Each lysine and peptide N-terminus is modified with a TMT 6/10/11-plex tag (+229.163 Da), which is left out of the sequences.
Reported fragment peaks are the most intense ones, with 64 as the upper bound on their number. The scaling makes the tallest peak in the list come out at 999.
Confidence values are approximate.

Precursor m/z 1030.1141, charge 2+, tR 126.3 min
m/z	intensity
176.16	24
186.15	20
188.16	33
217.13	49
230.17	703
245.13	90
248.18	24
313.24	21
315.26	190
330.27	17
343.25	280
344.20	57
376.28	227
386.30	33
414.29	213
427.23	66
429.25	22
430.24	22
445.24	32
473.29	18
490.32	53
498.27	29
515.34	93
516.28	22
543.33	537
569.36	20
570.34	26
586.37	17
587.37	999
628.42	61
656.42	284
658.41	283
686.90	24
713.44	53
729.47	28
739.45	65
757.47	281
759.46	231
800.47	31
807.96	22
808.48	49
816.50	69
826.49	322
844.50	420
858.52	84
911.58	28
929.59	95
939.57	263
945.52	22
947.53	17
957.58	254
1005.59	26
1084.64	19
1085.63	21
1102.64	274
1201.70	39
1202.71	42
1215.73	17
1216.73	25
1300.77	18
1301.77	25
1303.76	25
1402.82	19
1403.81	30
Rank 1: IAELTSLPFVTAPNK
Est. probability: 99%
Elemental formula: C90[13C]8H161N19[15N]2O26
Precursor mass error: +0.3 ppm
Explained intensity: 92%
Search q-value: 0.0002
Protein: fumarate hydratase (Fum1, Q8SXM1)
Position in protein: 282-296
Fragment matches:
176.16	24	?
186.15	20	?
188.16	33	?
217.13	49	PF-CO internal
230.17	703	cleaved tag
245.13	90	PF internal
248.18	24	?
313.24	21	?
315.26	190	a(1)
330.27	17	?
343.25	280	b(1)
344.20	57	PFV internal
376.28	227	y(1)
386.30	33	a(2)
414.29	213	b(2)
427.23	66	?
429.25	22	?
430.24	22	?
445.24	32	SLPF internal
473.29	18	y(2)-NH3
490.32	53	y(2)
498.27	29	?
515.34	93	a(3)
516.28	22	PFVTA internal
543.33	537	b(3)
569.36	20	y(3)-H2O
570.34	26	y(3)-NH3
586.37	17	?
587.37	999	y(3)
628.42	61	a(4)
656.42	284	b(4)
658.41	283	y(4)
686.90	24	?
713.44	53	?
729.47	28	a(5)
739.45	65	b(5)-H2O
757.47	281	b(5)
759.46	231	y(5)
800.47	31	?
807.96	22	?
808.48	49	?
816.50	69	a(6)
826.49	322	b(6)-H2O
844.50	420	b(6)
858.52	84	y(6)
911.58	28	?
929.59	95	a(7)
939.57	263	b(7)-H2O
945.52	22	?
947.53	17	?
957.58	254	b(7)
1005.59	26	y(7)
1084.64	19	y(8)-H2O
1085.63	21	y(8)-NH3
1102.64	274	y(8)
1201.70	39	b(9)
1202.71	42	b(9) isotope
1215.73	17	y(9)
1216.73	25	y(9) isotope
1300.77	18	b(10)
1301.77	25	b(10) isotope
1303.76	25	?
1402.82	19	?
1403.81	30	y(11)

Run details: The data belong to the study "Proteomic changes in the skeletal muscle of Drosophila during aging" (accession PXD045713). Sample organism: Drosophila melanogaster. Recorded for this sample: run type: fraction series; strain: w1118; material: thorax (skeletal muscle), male; mixed conditions: age 1 week and 8 weeks; fraction: 14. The digestion used trypsin. The mass spectrometer used was Orbitrap Fusion, with HCD as the fragmentation method.